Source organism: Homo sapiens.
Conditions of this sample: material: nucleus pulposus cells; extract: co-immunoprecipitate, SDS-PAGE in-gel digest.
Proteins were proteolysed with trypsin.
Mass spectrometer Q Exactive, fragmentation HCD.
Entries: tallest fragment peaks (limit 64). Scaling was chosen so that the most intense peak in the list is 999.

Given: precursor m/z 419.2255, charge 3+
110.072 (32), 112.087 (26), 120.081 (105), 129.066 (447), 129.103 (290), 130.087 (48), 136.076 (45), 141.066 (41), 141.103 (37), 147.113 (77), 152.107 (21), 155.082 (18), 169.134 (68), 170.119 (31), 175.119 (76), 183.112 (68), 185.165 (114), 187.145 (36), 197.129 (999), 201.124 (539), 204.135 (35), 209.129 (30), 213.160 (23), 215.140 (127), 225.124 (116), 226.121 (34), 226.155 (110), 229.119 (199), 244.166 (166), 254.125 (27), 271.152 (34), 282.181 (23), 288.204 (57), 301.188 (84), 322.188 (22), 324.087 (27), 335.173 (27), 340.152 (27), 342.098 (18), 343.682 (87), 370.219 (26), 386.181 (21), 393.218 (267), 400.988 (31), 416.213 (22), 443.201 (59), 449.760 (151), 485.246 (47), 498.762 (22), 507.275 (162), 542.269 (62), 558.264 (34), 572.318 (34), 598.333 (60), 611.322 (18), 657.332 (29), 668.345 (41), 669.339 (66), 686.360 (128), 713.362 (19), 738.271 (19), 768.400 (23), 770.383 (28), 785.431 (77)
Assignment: EIDLVNRD(cam)PK [0.75]
Precursor neutral mass: 1254.655 Da
Peak labels: 129.103 -> y1-H2O, 393.218 -> y6++, 244.166 -> y2, 507.275 -> y8++, 449.760 -> y7++, 686.360 -> y5, 215.140 -> a2, 225.124 -> b2-H2O, 226.155 -> y2-H2O, 343.682 -> y5++, 147.113 -> y1, 785.431 -> y6, 669.339 -> y5-NH3, 542.269 -> int(VNRD(cam)), 443.201 -> int(NRD(cam)), 130.087 -> y1-NH3, 668.345 -> y5-H2O, 572.318 -> y4, 335.173 -> y5-NH3++, 340.152 -> b3-H2O, 112.087 -> imm(R-NH3), 370.219 -> int(VNR), 768.400 -> y6-NH3, 416.213 -> y3, 498.762 -> y8-NH3++